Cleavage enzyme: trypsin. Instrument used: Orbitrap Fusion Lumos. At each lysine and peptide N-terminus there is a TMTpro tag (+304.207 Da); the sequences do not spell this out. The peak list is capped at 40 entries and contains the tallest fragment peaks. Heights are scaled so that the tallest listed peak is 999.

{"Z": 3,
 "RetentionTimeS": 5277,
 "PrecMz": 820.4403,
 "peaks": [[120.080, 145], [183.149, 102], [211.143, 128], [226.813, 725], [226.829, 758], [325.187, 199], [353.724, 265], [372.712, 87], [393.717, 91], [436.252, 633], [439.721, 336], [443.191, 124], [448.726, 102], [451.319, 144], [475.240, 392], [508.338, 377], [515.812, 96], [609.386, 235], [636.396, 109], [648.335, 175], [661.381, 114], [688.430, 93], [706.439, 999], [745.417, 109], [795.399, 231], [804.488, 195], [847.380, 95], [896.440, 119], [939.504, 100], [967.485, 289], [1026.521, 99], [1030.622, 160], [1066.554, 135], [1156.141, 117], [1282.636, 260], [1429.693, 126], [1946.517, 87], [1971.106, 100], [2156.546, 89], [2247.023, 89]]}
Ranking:
1. MPN[Deamidated]FTAVTDFPLNPTGK: 95%
Modifications: deamidation on N3
Elemental formula: C100[13C]14H177N21[15N]4O32S
Mass error: -2.9 ppm
Explained intensity: 56%
Bonds covered: 12 of 16
Protein's organism: Bdellovibrio bacteriovorus
Stretches of unproven order: P2-N3, T8-D9, P11-N13
Annotation: {"immonium F": 120.080, "internal PL-CO": 183.149, "internal PL": 211.143, "internal PLN": 325.187, "y4^2+": 353.724, "b1": 436.252, "y1": 451.319, "y2": 508.338, "y7^2+": 515.812, "y3": 609.386, "b3": 648.335, "y4-H2O": 688.430, "y4": 706.439, "b4": 795.399, "b5": 896.440, "b6": 967.485, "y7": 1030.622, "b7": 1066.554, "b9": 1282.636, "b10": 1429.693}